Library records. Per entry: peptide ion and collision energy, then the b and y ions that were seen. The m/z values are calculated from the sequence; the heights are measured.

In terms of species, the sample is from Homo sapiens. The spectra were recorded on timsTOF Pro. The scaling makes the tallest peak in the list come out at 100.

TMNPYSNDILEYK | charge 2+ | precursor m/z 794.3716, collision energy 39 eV
310.1761[12] y2
347.1384[94] b3
439.2187[80] y3
607.2545[100] b5
780.4138[50] y6
894.4567[65] y7
981.4888[98] y8
1144.5521[79] y9
1241.6049[82] y10
1355.6478[80] y11
1441.6304[11] b12

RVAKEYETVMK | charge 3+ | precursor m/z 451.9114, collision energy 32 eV
278.1533[34] y2
327.2139[93] b3
377.2217[63] y3
455.3089[100] b4
489.2562[60] b8++
584.3515[71] b5
747.4148[43] b6
876.4574[77] b7
899.4179[57] y7

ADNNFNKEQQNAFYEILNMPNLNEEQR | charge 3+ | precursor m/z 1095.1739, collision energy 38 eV
303.1775[13] y2
415.1572[17] b4
432.2201[11] y3
500.2463[22] y8++
561.2627[15] y4
562.2256[22] b5
565.7666[15] y9++
622.7880[34] y10++
652.2867[31] b11++
675.3057[11] y5
676.2686[10] b6
679.3301[22] y11++
687.8053[31] b12++
735.8721[19] y12++
761.3395[31] b13++
788.3897[13] y6
800.3934[14] y13++
804.3635[12] b7
842.8712[13] b14++
881.9250[6] y14++
902.4326[7] y7
907.3925[41] b15++
933.4061[8] b8
955.4593[8] y15++
963.9345[15] b16++
990.9778[8] y16++
999.4854[100] y8
1020.4765[33] b17++
1061.4647[9] b9
1077.4979[51] b18++
1112.0286[16] y18++
1130.5259[34] y9
1143.0182[63] b19++
1189.5232[7] b10
1191.5446[19] b20++
1244.5688[15] y10
1248.5660[3] b21++
1303.5662[8] b11
1305.1082[3] b22++
1357.6528[4] y11
1361.6481[11] y22++
1362.1295[5] b23++
1374.6033[1] b12
1426.6509[11] b24++
1470.7369[6] y12
1521.6718[9] b13
1555.2014[11] b26++
1599.7795[4] y13
1684.7350[7] b14

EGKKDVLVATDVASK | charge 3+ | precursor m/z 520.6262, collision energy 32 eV
404.2504[71] y4
519.2773[76] y5
558.2882[43] b5
578.8140[84] b11++
620.3250[100] y6
657.3566[43] b6
691.3621[32] y7
707.3828[34] b14++
770.4407[34] b7
790.4305[59] y8

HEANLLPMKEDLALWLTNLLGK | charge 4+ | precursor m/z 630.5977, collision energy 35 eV
267.1088[57] b2
317.2183[36] y3
430.3024[28] y4
452.1888[25] b4
544.3453[39] y5
565.2729[56] b5
639.8110[63] b11++
645.3930[100] y6
678.3569[65] b6
731.8716[78] b13++
758.4771[54] y7
788.4136[31] b14++
944.5564[44] y8

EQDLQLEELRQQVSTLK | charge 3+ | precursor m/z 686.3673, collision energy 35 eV
448.2766[73] y4
601.3486[77] y10++
665.8699[50] y11++
675.4036[17] y6
722.4119[100] y12++
786.4412[57] y13++
842.9832[87] y14++
899.4525[8] b15++
900.4967[94] y15++

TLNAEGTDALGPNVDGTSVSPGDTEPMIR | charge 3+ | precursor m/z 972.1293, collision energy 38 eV
329.1819[88] b3
508.2475[62] y9++
516.2963[54] y4
529.2617[49] b5
551.7635[100] y10++
746.3865[37] y6
802.3577[51] b8
830.8960[52] y16++
873.3948[40] b9
918.4349[29] y8
964.9545[44] y19++
986.4789[53] b10
1015.4877[45] y9
1043.5004[37] b11
1102.5198[51] y10
1288.6201[44] y12
1561.7163[33] y15

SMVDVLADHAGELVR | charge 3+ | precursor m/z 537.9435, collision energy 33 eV
448.7329[100] y8++
484.2514[43] y9++
540.7935[95] y10++
573.3355[64] y5
590.3276[69] y11++
644.3726[43] y6
647.8411[69] y12++
697.3754[100] y13++
781.4315[70] y7
896.4584[31] y8
967.4955[65] y9

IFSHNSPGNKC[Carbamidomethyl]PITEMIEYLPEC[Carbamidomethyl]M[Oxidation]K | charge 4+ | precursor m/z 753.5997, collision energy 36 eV
261.1598[85] b2
294.1482[68] y2
420.7036[100] b8++
840.3999[38] b8
841.9014[72] b15++
956.4216[65] y7
1028.4850[57] b18++

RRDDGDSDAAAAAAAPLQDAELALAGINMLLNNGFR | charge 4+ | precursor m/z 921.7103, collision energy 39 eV
379.2088[60] y3
565.7447[81] b11++
601.2632[70] b12++
636.7818[65] b13++
672.3004[52] b14++
707.8189[100] b15++
812.8873[64] b17++
833.4628[34] y7
873.4720[43] y16++
876.9166[56] b18++
934.4301[60] b19++
966.5040[8] y18++
969.9487[48] b20++
1034.4700[55] b21++
1126.5305[81] b23++
1130.4821[46] b11
1247.1018[47] b26++
1303.6439[68] b27++

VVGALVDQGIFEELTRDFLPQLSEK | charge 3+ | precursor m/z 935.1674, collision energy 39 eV
256.1656[84] b3
327.2027[71] b4
440.2867[24] b5
476.2715[73] y4
539.3552[59] b6
654.3821[38] b7
701.3828[37] y6
782.4407[100] b8
1011.5308[59] y17++
1076.5623[72] y9
1133.0735[59] y19++
1182.6077[91] y20++
1239.1498[65] y21++
1303.1791[62] y23++

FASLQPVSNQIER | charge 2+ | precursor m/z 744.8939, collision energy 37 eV
304.1616[60] y2
306.1448[52] b3
419.2289[32] b4
547.2875[45] b5
644.3402[23] b6
659.3471[51] y5
746.3792[28] y6
845.4476[5] y7
942.5003[100] y8
944.4836[5] b9
1070.5588[5] y9
1072.5422[47] b10
1183.6429[45] y10